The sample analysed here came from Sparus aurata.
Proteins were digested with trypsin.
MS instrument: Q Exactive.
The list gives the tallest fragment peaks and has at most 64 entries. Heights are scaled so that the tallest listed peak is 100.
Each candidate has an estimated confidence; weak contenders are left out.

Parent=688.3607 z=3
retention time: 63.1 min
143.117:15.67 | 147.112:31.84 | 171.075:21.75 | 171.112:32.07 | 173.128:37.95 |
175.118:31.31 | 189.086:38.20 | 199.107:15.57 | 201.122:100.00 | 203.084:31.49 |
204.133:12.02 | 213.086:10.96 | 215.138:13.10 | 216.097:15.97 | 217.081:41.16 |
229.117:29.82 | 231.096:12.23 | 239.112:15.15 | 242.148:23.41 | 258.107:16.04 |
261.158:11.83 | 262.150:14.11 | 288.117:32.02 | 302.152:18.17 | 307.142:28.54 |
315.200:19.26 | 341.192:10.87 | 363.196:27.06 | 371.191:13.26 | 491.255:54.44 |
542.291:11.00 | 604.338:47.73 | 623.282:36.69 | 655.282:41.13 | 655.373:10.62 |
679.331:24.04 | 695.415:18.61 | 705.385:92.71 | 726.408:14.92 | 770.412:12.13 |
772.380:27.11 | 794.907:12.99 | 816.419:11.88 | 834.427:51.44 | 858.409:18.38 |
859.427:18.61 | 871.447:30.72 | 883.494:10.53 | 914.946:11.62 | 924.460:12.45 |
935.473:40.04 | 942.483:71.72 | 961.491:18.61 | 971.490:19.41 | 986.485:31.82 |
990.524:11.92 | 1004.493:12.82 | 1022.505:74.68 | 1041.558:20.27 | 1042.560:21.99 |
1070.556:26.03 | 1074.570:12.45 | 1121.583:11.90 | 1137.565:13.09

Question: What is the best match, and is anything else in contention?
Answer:
  SEALNKEVAVSTETLQTSR 99%

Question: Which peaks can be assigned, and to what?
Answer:
175.118: y1
262.150: y2
363.196: y3
491.255: y4
604.338: y5
705.385: y6
834.427: y7
935.473: y8
1022.505: y9
1121.583: y10
217.081: b2
288.117: b3
772.380: b7
871.447: b8
942.483: b9
1041.558: b10
816.419: y7-H2O
1004.493: y9-H2O
189.086: a2
143.117: internal VA-CO
171.112: internal VA
201.122: internal EV-CO
213.086: internal TE-H2O
215.138: internal TL
229.117: internal EV
231.096: internal TE
242.148: internal LQ
1042.560: b10 M+1

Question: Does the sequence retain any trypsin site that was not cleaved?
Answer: 1 (after K6).